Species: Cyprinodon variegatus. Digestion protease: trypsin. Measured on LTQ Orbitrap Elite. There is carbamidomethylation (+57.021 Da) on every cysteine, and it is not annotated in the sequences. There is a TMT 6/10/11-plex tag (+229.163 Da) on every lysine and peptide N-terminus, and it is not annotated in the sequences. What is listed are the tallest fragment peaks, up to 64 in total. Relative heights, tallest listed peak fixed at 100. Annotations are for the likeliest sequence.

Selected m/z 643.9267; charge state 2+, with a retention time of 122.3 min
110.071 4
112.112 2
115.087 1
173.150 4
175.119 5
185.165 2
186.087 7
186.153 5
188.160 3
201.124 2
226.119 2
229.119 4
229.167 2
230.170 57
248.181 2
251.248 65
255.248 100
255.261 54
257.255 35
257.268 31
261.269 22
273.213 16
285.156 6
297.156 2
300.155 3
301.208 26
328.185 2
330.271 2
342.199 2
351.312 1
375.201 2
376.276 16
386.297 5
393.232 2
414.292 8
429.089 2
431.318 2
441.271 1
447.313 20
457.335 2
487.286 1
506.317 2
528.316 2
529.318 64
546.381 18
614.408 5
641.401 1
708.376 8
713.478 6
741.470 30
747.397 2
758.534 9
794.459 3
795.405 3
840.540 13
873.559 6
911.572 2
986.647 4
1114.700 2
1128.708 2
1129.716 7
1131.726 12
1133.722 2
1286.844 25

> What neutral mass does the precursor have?
The m/z less the proton mass (1.00728), all multiplied by 2, is 1285.839 Da.

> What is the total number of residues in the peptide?
A total of 8 residues.

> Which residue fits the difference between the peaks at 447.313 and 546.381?
For a gap of 99.068, the match is valine (V), with residue mass 99.068.

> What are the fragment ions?
b3	529.32
whole tag	230.17
b5	741.47
b1	301.21
precursor	1286.84
y2	447.31
y3	546.38
a1	273.21
y1	376.28
b6	840.54
y5	758.53
b2	414.29
y6	873.56
a5	713.48
a2	386.30
y7	986.65
int. DLV	328.19
b7	911.57
int. LDLV	441.27

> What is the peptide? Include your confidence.
ALDLVVAK (99%)

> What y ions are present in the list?
y1, y2, y3, y5, y6 and y7.